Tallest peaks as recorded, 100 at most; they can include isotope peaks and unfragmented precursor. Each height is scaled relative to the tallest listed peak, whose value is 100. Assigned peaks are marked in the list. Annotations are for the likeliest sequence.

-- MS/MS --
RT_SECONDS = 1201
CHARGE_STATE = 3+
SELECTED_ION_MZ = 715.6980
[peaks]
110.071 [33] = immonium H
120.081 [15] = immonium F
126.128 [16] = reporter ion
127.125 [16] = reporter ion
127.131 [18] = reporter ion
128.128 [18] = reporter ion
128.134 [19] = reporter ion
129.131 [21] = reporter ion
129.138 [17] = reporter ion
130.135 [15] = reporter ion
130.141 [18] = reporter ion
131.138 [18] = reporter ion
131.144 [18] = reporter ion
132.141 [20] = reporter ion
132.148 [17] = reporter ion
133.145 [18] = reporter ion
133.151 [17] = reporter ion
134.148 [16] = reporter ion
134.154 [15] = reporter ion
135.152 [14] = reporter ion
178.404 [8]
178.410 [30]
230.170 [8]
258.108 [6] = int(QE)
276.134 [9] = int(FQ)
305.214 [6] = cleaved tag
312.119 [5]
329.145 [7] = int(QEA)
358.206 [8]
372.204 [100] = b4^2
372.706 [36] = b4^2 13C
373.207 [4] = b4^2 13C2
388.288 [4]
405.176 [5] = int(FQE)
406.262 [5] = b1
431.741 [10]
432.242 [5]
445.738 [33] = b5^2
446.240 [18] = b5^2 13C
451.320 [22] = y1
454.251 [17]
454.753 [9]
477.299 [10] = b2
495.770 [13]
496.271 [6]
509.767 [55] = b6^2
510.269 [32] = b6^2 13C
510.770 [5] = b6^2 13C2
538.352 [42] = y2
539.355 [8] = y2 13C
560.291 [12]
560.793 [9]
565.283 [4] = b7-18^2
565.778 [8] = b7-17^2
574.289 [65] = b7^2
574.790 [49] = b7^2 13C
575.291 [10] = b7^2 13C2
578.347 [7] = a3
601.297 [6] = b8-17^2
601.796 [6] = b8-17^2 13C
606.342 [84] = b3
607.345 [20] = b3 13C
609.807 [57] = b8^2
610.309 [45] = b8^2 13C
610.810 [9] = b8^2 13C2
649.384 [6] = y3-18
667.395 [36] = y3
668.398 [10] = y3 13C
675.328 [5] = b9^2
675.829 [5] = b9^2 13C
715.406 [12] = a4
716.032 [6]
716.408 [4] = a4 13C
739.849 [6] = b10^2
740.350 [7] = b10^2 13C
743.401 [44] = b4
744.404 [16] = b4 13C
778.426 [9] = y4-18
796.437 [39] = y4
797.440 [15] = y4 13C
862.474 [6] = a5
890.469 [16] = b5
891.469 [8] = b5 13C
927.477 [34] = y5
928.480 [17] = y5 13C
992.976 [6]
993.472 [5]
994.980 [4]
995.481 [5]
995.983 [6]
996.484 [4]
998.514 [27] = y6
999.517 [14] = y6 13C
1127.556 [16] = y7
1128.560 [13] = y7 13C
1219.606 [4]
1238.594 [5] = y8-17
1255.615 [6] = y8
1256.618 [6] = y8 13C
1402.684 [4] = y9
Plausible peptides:
  [TMTpro]-TAEHFQEAMEESK[TMTpro] | 99%
PTMs: a TMTpro tag on the N-terminus and a TMTpro tag on K13; Chemical formula: C80[13C]14H147N19[15N]4O31S; Mass error: +0.8 ppm; Matched intensity: 89%; Bonds covered: 12 of 12; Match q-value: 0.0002; From protein: 45 kDa calcium-binding protein (SDF4, Q9BRK5); Taxon: Homo sapiens; Neutral mass: 2144.072 Da

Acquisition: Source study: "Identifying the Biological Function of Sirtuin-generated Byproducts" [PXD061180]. This sample is of Homo sapiens origin. Conditions of this sample: strain: HCT116; material: cell lysate; extract: soluble fraction after 48-58 °C heat gradient; multiplexed treatments: water control, O-acetyl-ADP-ribose, ADP-ribose, nicotinamide, NAD, AMP (1 mM each). Enzymatic digestion was performed using trypsin. Data were collected with HCD fragmentation on Orbitrap Fusion Lumos.